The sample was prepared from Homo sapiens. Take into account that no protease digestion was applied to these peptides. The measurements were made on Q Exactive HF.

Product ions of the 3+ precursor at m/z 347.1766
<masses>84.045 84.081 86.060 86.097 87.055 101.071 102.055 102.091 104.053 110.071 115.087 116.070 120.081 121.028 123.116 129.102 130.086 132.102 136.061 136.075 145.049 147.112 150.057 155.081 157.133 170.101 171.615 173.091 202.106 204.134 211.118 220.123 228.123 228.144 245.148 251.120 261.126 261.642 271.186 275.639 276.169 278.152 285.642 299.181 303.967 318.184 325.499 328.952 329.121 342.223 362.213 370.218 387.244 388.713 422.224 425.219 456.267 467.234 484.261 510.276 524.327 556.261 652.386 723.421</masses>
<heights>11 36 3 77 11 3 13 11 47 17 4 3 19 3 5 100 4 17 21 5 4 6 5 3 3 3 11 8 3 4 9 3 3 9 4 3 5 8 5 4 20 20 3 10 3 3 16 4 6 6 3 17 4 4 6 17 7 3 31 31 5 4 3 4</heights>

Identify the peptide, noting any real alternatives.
{"ARAANMFKM": "99%"}

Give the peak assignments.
[(150.057, "y1"), (278.152, "y2"), (425.219, "y3"), (556.261, "y4"), (228.144, "b2"), (299.181, "b3"), (370.218, "b4"), (484.261, "b5"), (261.126, "y2-NH3"), (211.118, "b2-NH3"), (467.234, "b5-NH3"), (271.186, "a3"), (342.223, "a4"), (456.267, "a5"), (84.081, "imm(K-NH3)"), (87.055, "imm(N)"), (104.053, "imm(M)"), (120.081, "imm(F)")]

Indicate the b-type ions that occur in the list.
b2, b3, b4 and b5.

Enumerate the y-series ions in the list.
y1, y2, y3 and y4.